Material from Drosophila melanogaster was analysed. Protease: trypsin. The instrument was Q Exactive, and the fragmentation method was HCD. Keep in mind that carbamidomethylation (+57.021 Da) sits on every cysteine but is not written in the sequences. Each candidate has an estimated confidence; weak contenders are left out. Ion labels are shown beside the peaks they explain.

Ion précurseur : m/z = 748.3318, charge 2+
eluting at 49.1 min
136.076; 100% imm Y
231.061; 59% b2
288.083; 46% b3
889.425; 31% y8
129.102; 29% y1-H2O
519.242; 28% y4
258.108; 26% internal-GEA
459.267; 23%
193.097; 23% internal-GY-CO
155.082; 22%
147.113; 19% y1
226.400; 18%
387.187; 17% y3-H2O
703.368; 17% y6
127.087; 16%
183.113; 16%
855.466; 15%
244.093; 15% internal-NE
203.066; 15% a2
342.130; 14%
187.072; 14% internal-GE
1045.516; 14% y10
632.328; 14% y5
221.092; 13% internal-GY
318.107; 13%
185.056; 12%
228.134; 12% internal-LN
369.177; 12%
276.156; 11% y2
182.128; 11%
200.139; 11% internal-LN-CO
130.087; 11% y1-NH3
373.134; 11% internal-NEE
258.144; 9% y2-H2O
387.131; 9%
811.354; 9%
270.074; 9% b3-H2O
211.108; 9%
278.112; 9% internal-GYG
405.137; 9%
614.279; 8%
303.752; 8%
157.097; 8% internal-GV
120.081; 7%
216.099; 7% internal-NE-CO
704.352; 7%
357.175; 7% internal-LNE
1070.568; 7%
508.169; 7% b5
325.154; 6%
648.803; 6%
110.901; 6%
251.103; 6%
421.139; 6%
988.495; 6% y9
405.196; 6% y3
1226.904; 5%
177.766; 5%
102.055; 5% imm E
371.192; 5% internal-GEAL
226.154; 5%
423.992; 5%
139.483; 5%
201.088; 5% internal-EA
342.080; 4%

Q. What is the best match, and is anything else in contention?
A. DDGYGVGEALNEEK
Estimated probability: 99%
Alternative assignments: n/a